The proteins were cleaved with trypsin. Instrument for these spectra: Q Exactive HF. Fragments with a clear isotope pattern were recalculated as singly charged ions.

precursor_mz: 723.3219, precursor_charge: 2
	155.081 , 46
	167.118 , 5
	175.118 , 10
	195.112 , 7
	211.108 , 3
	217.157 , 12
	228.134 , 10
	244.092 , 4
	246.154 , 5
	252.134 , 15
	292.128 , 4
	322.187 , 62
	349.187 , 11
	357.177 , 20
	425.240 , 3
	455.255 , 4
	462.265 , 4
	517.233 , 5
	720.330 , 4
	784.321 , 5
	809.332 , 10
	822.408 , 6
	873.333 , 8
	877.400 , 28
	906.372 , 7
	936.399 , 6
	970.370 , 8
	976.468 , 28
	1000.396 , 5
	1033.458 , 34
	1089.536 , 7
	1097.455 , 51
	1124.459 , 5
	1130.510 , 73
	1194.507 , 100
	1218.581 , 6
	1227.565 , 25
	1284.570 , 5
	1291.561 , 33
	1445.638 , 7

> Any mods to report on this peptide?
Yes, the peptide bears oxidation on M10.

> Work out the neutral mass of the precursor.
First m/z − 1.00728, then × 2: 1444.629 Da.

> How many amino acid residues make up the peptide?
13 residues in total.

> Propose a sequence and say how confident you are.
PGPPPSEEAM[+15.9949]DFR 0.99

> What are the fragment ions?
1194.507  y10
1130.510  y10-CH4SO
322.187  y2
1097.455  y9
155.081  b2
1033.458  y9-CH4SO
1291.561  y11
1227.565  y11-CH4SO
252.134  b3
349.187  b4
175.118  y1
1445.638  parent
195.112  internal PP
936.399  y8-CH4SO
167.118  internal PP-CO
784.321  y6
1124.459  b11
1000.396  y8
720.330  y6-CH4SO

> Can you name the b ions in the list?
b2, b3, b4 and b11.

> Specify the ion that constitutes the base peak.
m/z 1194.507: y10, the last 10 residues (PPSEEAMDFR), charge 1+.

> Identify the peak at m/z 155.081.
At m/z 155.081: b2, corresponding to the first 2 residues (PG), charge 1+.

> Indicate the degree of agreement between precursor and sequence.
Referenced to the computed m/z of 723.3219, the error is 0.0 ppm.